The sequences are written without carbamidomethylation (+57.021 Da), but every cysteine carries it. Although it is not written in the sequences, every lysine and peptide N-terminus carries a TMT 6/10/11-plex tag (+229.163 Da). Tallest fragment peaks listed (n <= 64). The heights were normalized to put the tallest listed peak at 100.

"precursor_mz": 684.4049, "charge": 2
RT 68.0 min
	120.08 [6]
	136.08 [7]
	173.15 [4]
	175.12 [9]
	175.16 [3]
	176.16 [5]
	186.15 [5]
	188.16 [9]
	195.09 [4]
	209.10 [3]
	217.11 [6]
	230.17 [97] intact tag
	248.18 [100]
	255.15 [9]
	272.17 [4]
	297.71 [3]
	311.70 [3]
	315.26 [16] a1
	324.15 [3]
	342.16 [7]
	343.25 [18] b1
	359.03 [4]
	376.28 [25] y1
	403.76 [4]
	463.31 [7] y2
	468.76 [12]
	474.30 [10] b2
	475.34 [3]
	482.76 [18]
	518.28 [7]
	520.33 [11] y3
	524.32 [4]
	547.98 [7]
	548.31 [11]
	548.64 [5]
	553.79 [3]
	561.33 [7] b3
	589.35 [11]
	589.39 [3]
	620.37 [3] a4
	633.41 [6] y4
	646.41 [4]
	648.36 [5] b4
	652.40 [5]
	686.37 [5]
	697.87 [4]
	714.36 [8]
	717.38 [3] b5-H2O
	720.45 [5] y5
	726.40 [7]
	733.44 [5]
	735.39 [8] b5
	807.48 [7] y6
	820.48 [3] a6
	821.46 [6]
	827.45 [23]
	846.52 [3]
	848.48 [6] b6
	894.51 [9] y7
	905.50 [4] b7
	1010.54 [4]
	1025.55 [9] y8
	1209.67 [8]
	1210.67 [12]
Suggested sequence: LMSSSLGSK - confident, 99%
Modifications: only the fixed ones | Molecular formula: C53[13C]8H108N12[15N]2O18S | Theoretical neutral mass: 1366.7896 Da | Explained intensity: 41% | Bond coverage: 8 of 8 | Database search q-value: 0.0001 | Species: Mus musculus | Measured neutral mass: 1366.795 Da | Residues the ladder does not order: none

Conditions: Taxon: Mus musculus. Conditions of this sample: material: spinal cord, Triton X-100 insoluble fraction; extract: 0.5% Triton X-100 insoluble fraction. Proteins were digested with trypsin. Source instrument: Orbitrap Fusion Lumos.